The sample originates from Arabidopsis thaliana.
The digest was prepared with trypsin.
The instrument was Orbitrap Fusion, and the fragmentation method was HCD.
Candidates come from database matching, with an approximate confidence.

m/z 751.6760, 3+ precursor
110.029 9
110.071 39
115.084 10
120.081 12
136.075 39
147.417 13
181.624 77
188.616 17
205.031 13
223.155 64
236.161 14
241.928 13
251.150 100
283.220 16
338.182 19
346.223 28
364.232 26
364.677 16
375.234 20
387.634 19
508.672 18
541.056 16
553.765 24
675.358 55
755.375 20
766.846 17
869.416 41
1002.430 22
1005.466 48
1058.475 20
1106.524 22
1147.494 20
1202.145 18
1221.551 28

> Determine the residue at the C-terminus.
Residue: arginine (R).

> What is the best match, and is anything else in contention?
HLIFEDNYDTGTGDHYSLR, 0.99

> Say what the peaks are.
375.234 -> y3, 675.358 -> y5, 338.182 -> y5²⁺, 1005.466 -> y9, 1106.524 -> y10, 553.765 -> y10²⁺, 1221.551 -> y11, 1058.475 -> y18²⁺, 251.150 -> b2, 364.232 -> b3, 755.375 -> b6, 869.416 -> b7, 1147.494 -> b9, 346.223 -> b3-H2O, 223.155 -> a2, 110.071 -> imm(H), 120.081 -> imm(F), 136.075 -> imm(Y)

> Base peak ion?
The peak at m/z 251.150 is b2: the first 2 residues (HL), charge 1+.

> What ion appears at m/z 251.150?
m/z 251.150 = b2; the first 2 residues (HL), charge 1+.